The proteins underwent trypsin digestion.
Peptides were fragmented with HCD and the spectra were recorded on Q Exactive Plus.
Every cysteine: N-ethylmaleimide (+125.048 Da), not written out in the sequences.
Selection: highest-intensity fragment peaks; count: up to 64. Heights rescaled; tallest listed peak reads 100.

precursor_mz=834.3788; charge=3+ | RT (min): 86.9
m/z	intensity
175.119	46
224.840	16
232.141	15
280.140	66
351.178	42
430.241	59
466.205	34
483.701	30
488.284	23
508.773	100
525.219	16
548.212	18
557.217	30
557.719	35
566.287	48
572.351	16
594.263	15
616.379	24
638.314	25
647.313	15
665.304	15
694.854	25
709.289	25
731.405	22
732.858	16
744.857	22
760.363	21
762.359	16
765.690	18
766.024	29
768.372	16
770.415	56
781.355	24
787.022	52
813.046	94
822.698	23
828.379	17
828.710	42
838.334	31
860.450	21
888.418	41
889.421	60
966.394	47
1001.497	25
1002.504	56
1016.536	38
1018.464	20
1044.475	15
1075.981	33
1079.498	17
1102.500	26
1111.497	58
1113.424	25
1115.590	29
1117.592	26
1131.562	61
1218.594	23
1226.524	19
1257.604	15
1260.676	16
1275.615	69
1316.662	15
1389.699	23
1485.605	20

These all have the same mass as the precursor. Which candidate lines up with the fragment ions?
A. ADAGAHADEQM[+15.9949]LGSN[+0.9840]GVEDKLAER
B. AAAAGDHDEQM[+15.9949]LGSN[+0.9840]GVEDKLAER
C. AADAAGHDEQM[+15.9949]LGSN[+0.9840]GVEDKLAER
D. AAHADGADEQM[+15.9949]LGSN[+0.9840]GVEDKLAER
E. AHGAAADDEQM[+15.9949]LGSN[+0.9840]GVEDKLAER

Best fit: D
Matching b and y ions: 23 for A, 23 for B, 23 for C, 28 for D and 23 for E.

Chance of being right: 0.99
What each peak is:
m/z 175.119: y1+
m/z 280.140: b3+
m/z 351.178: b4+
m/z 466.205: b5+
m/z 483.701: b10++
m/z 488.284: y4+
m/z 508.773: y9++
m/z 548.212: b11-H2O++
m/z 557.217: b11++
m/z 557.719: b11++ 13C
m/z 566.287: y10++
m/z 594.263: b7+
m/z 616.379: y5+
m/z 638.314: y12++
m/z 694.854: y13++
m/z 709.289: b8+
m/z 731.405: y6+
m/z 768.372: y14++
m/z 787.022: y22+++
m/z 813.046: precursor-CH4SO+++
m/z 828.379: precursor-H2O+++
m/z 828.710: precursor-NH3+++
m/z 838.334: b9+
m/z 860.450: y7+
m/z 888.418: y16-NH3++
m/z 966.394: b10+
m/z 1016.536: y9+
m/z 1018.464: y19++
m/z 1075.981: y20++
m/z 1079.498: y21-CH4SO++
m/z 1102.500: y21-H2O++
m/z 1111.497: y21++
m/z 1113.424: b11+
m/z 1131.562: y10+
m/z 1218.594: y11+
m/z 1257.604: y12-H2O+
m/z 1275.615: y12+
m/z 1485.605: b15+